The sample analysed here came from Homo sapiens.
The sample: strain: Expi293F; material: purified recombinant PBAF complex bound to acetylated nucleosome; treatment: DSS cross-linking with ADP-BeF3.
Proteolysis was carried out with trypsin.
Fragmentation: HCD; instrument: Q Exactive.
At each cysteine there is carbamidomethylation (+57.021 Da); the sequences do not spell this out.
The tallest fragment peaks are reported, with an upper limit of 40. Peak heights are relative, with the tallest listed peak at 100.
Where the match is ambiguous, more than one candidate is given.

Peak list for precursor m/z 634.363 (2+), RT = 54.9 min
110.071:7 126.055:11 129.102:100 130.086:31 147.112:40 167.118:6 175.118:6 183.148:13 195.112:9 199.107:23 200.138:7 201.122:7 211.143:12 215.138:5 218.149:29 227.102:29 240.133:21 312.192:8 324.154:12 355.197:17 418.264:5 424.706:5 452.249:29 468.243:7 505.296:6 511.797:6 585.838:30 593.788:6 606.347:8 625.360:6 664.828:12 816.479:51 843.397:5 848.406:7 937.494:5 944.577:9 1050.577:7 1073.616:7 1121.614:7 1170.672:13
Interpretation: PPEKPLTSSLAK
Match confidence: high
Modifications: none
Calculated mass: 1266.7184 Da
Matched intensity: 85%
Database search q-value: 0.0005
Protein: Bromodomain-containing protein 7 (BRD7, Q9NPI1)
Observed mass: 1266.711 Da
Termini: one end was not made by the enzyme
Peaks accounted for:
  147.112 y1+
  218.149 y2+
  418.264 y4+
  505.296 y5+
  606.347 y6+
  816.479 y8+
  944.577 y9+
  1073.616 y10+
  1170.672 y11+
  585.838 y11++
  195.112 b2+
  324.154 b3+
  452.249 b4+
  937.494 b9+
  1050.577 b10+
  1121.614 b11+
  129.102 y1-H2O+
  130.086 y1-NH3+
  200.138 y2-H2O+
  201.122 y2-NH3+
  167.118 a2+
  625.360 p-H2O++
  183.148 int PL-CO
  199.107 int PE-CO
  211.143 int PL
  215.138 int LT
  227.102 int PE
  312.192 int PLT
  355.197 int PEK